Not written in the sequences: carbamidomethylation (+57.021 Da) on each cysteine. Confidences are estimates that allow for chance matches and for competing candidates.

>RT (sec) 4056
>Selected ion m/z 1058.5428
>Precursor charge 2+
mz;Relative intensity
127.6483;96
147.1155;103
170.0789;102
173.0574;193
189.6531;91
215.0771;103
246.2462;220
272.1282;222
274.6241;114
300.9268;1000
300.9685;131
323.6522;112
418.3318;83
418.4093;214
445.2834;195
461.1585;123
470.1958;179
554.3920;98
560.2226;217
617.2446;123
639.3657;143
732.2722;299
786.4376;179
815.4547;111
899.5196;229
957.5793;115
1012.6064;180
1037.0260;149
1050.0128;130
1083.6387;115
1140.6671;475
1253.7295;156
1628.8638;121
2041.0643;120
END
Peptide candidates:
1. [Carbamyl]-EVSEEDMLGALLFGHNAIK [45%]
2. [Carbamyl]-EVSEEDMLGALIFGHNAIK [45%]
Leucine and isoleucine cannot be told apart here.
Observed mass: 2115.071 Da
Peak identities (top candidate):
y1	147.1155
y4	445.2834
y6	639.3657
y7	786.4376
y8	899.5196
y9	1012.6064
y10	1083.6387
y11	1140.6671
y12	1253.7295
y15	1628.8638
b1	173.0574
b2	272.1282
b5	617.2446
b6	732.2722
b4-H2O	470.1958
precursor-NH3²⁺	1050.0128
internal SEED	461.1585

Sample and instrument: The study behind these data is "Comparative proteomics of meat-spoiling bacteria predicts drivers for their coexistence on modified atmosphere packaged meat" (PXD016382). Experimental condition: material: bacterial cells; medium: meat simulation medium; time: exponential growth phase. Digestion protease: trypsin. MS2 spectra: HCD, acquired on Q Exactive HF-X.